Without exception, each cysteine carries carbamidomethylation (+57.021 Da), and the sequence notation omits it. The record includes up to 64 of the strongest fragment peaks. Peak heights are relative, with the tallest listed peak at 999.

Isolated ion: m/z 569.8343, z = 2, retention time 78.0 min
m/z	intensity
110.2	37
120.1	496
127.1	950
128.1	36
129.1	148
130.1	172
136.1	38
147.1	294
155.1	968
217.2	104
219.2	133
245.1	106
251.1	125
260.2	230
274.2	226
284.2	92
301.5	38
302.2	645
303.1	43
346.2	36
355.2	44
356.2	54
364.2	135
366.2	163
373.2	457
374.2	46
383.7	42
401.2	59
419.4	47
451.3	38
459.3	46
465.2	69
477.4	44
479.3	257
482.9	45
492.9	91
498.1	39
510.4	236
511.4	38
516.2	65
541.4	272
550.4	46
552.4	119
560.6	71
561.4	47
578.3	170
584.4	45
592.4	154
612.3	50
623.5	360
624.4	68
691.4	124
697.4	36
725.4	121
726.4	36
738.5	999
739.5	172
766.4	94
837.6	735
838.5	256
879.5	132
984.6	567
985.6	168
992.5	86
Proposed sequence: GPFVDLHLLK
Probability: 99%
Close rivals: none close
Elemental formula: C55H87N13O13; Precursor mass error: -0.5 ppm; Matched intensity: 79%; Bonds covered: 9 of 9; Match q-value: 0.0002; Neutral mass: 1137.654 Da; Order not shown by the fragments: none
Annotated peaks: 147.1 (y1), 260.2 (y2), 373.2 (y3), 510.4 (y4), 623.5 (y5), 738.5 (y6), 837.6 (y7), 419.4 (y7^2+), 984.6 (y8), 492.9 (y8^2+), 541.4 (y9^2+), 155.1 (b2), 302.2 (b3), 401.2 (b4), 516.2 (b5), 766.4 (b7), 879.5 (b8), 992.5 (b9), 129.1 (y1-18), 130.1 (y1-17), 355.2 (y3-18), 356.2 (y3-17), 284.2 (b3-18), 612.3 (b6-17), 127.1 (a2), 274.2 (a3), 110.2 (imm H), 120.1 (imm F), 374.2 (y3 isotope), 511.4 (y4 isotope), 624.4 (y5 isotope), 739.5 (y6 isotope), 838.5 (y7 isotope), 985.6 (y8 isotope)

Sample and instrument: The study covers Rhizobium sp. Leaf68 and Sphingomonas sp. Leaf257. Peptides were produced with trypsin as the protease. Instrument: Orbitrap Fusion; fragmentation: HCD. Low-resolution MS/MS; allow 0.5 m/z on fragment masses.